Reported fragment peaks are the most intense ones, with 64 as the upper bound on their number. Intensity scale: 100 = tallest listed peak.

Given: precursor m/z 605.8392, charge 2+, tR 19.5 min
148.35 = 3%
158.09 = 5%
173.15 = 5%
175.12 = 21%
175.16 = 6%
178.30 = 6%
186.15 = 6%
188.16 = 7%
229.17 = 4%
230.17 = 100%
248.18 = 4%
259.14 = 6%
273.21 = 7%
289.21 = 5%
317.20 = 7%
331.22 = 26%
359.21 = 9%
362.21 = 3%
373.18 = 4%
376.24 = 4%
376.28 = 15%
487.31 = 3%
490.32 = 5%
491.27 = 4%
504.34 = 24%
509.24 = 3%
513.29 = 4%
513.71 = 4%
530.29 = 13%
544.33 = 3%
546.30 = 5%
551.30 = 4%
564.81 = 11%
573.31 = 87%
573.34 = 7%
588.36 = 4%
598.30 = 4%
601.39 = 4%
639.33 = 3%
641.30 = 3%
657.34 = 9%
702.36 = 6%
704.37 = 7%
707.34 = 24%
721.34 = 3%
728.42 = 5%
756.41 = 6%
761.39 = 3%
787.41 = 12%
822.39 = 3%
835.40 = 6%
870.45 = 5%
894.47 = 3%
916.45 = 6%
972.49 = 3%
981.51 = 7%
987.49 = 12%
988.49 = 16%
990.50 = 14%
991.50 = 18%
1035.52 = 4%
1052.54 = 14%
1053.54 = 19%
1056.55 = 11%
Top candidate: [+229.1629]-SSSTDQK[+229.1629]
Match confidence: 90%
Chemical formula: C44[13C]8H89N11[15N]2O19; Bond coverage: 4 of 6; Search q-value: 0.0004; Protein: Neurofilament heavy polypeptide (Nefh, P19246); Residues: 1066-1072; Measured neutral mass: 1209.664 Da; Stretches of unproven order: T4-D5
Explained peaks:
376.28  y1
504.34  y2
894.47  y6
317.20  b1
491.27  b3
707.34  b5
835.40  b6
487.31  y2-NH3
289.21  a1
376.24  a2
230.17  tag ion

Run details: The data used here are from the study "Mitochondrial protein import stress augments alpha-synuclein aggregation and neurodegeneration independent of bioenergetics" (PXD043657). Material from Mus musculus was analysed. Recorded for this sample: material: spinal cord, Triton X-100 insoluble fraction; extract: 0.5% Triton X-100 insoluble fraction. The protease here was trypsin. Instrument used: Orbitrap Fusion Lumos.